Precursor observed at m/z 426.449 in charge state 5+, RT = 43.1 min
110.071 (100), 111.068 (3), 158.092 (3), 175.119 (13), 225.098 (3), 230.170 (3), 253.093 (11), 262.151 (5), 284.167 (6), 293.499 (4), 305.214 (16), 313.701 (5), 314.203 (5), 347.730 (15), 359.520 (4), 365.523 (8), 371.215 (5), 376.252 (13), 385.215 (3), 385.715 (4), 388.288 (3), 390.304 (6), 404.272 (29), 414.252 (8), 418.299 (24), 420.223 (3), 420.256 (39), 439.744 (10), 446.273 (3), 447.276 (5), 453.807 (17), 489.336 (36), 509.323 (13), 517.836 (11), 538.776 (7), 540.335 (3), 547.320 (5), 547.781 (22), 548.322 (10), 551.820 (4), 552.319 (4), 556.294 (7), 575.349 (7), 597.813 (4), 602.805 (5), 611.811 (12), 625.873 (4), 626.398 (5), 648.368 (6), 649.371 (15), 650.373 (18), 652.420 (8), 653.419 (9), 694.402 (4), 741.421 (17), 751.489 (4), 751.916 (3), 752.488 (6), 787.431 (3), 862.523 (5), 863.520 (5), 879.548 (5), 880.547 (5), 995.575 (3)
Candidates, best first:
- (tmtpro)-LAHDHTDQVIK(tmtpro)SR: 99%
Modifications: a TMTpro tag on the N-terminus and a TMTpro tag on K11
Elemental formula: C80[13C]14H156N24[15N]4O27
Intensity explained: 64%
Bonds covered: 12 of 12
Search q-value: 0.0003
Neutral mass: 2127.209 Da
Order not fixed by the main ion series: none
Ion assignments:
110.071 100 Imm-H
111.068 3 ?
158.092 3 y1-NH3
175.119 13 y1
225.098 3 int. HD-CO
230.170 3 ?
253.093 11 int. HD
262.151 5 y2
284.167 6 ?
293.499 4 b5+++
305.214 16 cleaved tag
313.701 5 b3++
314.203 5 ?
347.730 15 y3++
359.520 4 ?
365.523 8 b7+++
371.215 5 b4++
376.252 13 ?
385.215 3 ?
385.715 4 ?
388.288 3 ?
390.304 6 a1
404.272 29 y4++
414.252 8 ?
418.299 24 b1
420.223 3 ?
420.256 39 ?
439.744 10 b5++
446.273 3 ?
447.276 5 ?
453.807 17 y5++
489.336 36 b2
509.323 13 y6-NH3++
517.836 11 y6++
538.776 7 b7-H2O++
540.335 3 ?
547.320 5 ?
547.781 22 b7++
548.322 10 ?
551.820 4 ?
552.319 4 ?
556.294 7 ?
575.349 7 y7++
597.813 4 ?
602.805 5 b8-H2O++
611.811 12 b8++
625.873 4 y8++
626.398 5 b3
648.368 6 ?
649.371 15 ?
650.373 18 ?
652.420 8 ?
653.419 9 ?
694.402 4 y9++
741.421 17 b4
751.489 4 ?
751.916 3 y10++
752.488 6 ?
787.431 3 ?
862.523 5 ?
863.520 5 ?
879.548 5 ?
880.547 5 ?
995.575 3 ?

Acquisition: Species listed for the study: Acyrthosiphon pisum and Mus musculus. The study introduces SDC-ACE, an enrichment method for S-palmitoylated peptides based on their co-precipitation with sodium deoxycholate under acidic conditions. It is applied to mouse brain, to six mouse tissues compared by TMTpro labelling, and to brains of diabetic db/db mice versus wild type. The sample: material: tissue membrane protein fraction (pooled TMT mix of six tissues); tmt channels: kidney, heart, brain, liver, brown adipose tissue, white adipose tissue (2 replicates each), tissue mixture; extract: SDC-ACE enriched de-palmitoylated peptides; method: TMTpro labelling, high pH RP fractionation, Orbitrap Exploris 480, HCD; fraction: high pH fraction 05. enzyme=trypsin. The peptide ions were fragmented by HCD.